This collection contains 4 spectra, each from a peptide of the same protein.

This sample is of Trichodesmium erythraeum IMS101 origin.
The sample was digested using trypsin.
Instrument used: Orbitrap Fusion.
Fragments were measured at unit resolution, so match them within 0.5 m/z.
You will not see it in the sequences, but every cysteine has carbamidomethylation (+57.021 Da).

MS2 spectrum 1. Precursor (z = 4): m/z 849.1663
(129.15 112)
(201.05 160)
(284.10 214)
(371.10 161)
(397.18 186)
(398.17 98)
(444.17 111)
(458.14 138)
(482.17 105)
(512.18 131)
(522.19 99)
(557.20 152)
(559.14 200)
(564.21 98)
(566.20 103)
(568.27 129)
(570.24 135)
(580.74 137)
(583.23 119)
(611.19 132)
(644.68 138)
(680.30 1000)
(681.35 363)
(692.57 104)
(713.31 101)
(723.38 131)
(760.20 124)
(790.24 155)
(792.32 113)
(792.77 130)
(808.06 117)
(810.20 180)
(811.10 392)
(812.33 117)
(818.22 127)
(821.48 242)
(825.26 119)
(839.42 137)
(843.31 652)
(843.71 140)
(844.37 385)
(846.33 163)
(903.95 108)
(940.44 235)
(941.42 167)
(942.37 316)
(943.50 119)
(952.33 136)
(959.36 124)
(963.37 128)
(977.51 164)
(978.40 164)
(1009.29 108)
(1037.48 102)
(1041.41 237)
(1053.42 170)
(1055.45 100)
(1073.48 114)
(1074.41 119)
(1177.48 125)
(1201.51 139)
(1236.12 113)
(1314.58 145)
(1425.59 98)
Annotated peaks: 371.10 is b3; 397.18 is y3; 512.18 is y4; 557.20 is b4; 566.20 is y5-NH3; 580.74 is b10 2+; 583.23 is y5; 644.68 is b11 2+; 680.30 is y6; 681.35 is y6 iso1; 825.26 is y7-H2O; 843.31 is y7; 846.33 is b7; 940.44 is y16 2+; 942.37 is y8; 943.50 is y8 iso1; 959.36 is b8; 1041.41 is y9; 1053.42 is y18 2+; 1055.45 is b9-H2O; 1073.48 is b9; 1177.48 is b20 2+; 1314.58 is y11; 1425.59 is y12-NH3
Proposed sequence: LKEWSDSLNSQLLDQGHQCIVVYPADSYK, probability 99%

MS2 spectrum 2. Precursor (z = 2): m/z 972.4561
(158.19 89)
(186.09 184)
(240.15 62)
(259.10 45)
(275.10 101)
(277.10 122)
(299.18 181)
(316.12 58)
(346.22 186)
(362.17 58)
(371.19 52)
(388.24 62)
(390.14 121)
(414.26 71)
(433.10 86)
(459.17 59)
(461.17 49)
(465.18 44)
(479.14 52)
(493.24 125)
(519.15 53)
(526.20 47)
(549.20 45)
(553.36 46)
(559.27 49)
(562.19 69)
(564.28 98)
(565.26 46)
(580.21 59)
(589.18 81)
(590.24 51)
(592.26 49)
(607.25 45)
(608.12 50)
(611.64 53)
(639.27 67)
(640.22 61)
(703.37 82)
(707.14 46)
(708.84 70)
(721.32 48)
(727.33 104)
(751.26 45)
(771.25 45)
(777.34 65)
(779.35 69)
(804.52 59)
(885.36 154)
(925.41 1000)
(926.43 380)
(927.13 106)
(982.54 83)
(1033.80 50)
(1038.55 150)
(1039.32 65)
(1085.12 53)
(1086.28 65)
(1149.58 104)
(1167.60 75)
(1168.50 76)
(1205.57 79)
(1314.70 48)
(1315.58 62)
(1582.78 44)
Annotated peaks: 158.19 is a2; 186.09 is b2; 275.10 is y3; 299.18 is b3; 346.22 is y4; 414.26 is b4; 493.24 is y5; 564.28 is y6; 565.26 is y6 iso1; 727.33 is y7; 777.34 is b7; 925.41 is y9; 926.43 is y9 iso1; 1038.55 is y10; 1149.58 is y11-H2O; 1167.60 is y11; 1314.70 is y12
Proposed sequence: NAIDSEM[Oxidation]EIPTYAFAGAK, probability 99%

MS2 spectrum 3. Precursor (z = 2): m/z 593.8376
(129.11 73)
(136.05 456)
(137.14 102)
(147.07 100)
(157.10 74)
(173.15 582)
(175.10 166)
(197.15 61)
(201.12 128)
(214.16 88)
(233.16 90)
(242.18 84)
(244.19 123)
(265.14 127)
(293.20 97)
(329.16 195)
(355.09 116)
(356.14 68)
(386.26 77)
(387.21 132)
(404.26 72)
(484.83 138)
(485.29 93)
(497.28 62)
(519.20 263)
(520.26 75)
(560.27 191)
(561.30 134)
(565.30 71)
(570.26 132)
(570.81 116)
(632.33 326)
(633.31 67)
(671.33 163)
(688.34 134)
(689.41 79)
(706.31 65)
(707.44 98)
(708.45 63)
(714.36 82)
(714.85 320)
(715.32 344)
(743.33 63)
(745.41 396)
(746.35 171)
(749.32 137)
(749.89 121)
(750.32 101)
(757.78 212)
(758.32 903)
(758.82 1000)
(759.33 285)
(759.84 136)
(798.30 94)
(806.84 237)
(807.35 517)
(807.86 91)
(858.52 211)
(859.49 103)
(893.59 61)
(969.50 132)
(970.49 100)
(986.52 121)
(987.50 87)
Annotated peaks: 129.11 is y1-H2O; 147.07 is y1; 173.15 is a2; 201.12 is b2; 329.16 is b3; 386.26 is y3-H2O; 387.21 is y3-NH3; 404.26 is y3; 519.20 is y4; 520.26 is y4 iso1; 632.33 is y5; 633.31 is y5 iso1; 745.41 is y6; 746.35 is y6 iso1; 858.52 is y7; 859.49 is y7 iso1; 893.59 is b8-H2O; 969.50 is y8-NH3; 970.49 is y8-NH3 iso1; 986.52 is y8; 987.50 is y8 iso1
Proposed sequence: TVQILLDQEK, probability 99%

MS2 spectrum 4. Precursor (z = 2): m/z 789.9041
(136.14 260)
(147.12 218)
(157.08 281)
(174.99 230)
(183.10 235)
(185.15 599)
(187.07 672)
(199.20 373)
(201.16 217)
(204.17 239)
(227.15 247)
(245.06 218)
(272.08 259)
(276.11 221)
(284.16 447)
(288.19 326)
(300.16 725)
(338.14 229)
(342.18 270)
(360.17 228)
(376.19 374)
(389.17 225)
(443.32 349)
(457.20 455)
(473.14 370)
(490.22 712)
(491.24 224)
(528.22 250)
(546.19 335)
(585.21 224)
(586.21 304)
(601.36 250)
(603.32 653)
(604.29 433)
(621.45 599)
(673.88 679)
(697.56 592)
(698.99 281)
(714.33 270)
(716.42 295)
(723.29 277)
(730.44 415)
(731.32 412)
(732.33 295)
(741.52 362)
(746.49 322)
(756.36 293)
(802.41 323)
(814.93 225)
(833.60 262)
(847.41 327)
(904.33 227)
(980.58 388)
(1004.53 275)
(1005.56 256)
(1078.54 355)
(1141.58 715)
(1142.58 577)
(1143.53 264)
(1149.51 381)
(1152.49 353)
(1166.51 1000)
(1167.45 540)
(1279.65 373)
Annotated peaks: 136.14 is imm Y; 147.12 is y1; 187.07 is b2; 204.17 is y2; 272.08 is a3; 300.16 is b3; 376.19 is y4; 490.22 is y5; 491.24 is y5 iso1; 585.21 is y6-H2O; 603.32 is y6; 716.42 is y7; 980.58 is y9; 1166.51 is y11; 1167.45 is y11 iso1; 1279.65 is y12
Proposed sequence: GELLGETYLLNGDGK, probability 99%

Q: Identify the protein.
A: Beta-ketoacyl synthase (Tery_3821, Q10Y09).